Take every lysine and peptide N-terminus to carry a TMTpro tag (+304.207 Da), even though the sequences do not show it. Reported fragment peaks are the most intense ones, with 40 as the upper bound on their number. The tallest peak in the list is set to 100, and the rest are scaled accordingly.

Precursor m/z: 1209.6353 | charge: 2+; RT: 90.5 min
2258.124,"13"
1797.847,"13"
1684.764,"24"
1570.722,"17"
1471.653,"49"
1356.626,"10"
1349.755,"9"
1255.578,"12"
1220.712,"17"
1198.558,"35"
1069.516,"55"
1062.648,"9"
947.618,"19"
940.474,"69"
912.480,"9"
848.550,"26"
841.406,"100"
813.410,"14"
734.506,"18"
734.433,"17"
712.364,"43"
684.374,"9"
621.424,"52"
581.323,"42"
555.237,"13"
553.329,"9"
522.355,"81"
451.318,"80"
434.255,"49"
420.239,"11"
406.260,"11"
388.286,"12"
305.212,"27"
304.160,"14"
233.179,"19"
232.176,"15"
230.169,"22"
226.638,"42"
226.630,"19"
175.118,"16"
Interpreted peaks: y1 451.318 | y2 522.355 | y3 621.424 | y4 734.506 | y5 848.550 | y6 947.618 | y7 1062.648 | y9 1220.712 | y10 1349.755 | b1 434.255 | b2 581.323 | b3 712.364 | b4 841.406 | b5 940.474 | b6 1069.516 | b7 1198.558 | b8 1255.578 | b9 1356.626 | b10 1471.653 | b11 1570.722 | b12 1684.764 | b13 1797.847 | a1 406.260 | a2 553.329 | a3 684.374 | a4 813.410 | a5 912.480 | whole tag 305.212
Suggested sequence: EFMEVEEGTDVNIVAK
Match confidence: very strong, 99%
Not ruled out: none found
Cleavages seen: 15 of 15 | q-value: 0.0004 | Source protein: Titin (Ttn, A2ASS6) | Position in protein: 17913-17928

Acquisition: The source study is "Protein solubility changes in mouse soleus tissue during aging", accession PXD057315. Taxon: Mus musculus. The study examines how protein solubility changes in mouse soleus muscle during aging, profiling soluble and insoluble (insolubilome) protein fractions. Samples were multiplexed with 18-plex TMT, so each run holds a mix of conditions; the runs are basic pH reverse phase fractions of one TMT mix. The sample: run type: fraction series; material: soleus muscle; fraction: 54. Peptides were generated by digestion with trypsin. Mass spectrometer: Orbitrap Exploris 480. Fragmentation method: HCD.